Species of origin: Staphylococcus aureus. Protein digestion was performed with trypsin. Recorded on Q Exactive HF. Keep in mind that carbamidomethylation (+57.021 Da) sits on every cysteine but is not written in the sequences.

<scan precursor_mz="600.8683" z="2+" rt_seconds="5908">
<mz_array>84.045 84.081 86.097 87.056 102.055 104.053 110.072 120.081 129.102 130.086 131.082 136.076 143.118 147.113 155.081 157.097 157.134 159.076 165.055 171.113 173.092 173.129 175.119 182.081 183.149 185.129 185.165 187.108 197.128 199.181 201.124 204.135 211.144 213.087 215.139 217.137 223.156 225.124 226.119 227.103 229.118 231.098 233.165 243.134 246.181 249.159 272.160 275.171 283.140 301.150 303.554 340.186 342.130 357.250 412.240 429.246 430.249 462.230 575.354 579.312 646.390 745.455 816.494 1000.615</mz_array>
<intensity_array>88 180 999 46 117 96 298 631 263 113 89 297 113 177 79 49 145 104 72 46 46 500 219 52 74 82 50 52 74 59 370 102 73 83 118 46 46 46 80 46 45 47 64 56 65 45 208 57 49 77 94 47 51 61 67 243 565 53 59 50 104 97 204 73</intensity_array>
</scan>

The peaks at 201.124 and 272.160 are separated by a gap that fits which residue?
They sit 71.036 apart, and that matches alanine (A) (residue mass 71.037).

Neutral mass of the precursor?
Take the m/z, subtract 1.00728, multiply what remains by 2, and you get 1199.722 Da.

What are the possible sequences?
1. SLAIAVASIISR, 0.99

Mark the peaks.
immonium L/I at 86.097, a2 at 173.129, y1 at 175.119, b2 at 201.124, b3 at 272.160, y5 at 575.354, y6 at 646.390, y7 at 745.455, y8 at 816.494, y10 at 1000.615

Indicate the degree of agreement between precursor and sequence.
The calculated value is m/z 600.8692, and the resulting error is -1.4 ppm.

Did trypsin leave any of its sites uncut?
None present.

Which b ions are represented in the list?
b2 and b3.

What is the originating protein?
Ribonuclease HIII (rnhC, Q99UW5), residues 238 to 249.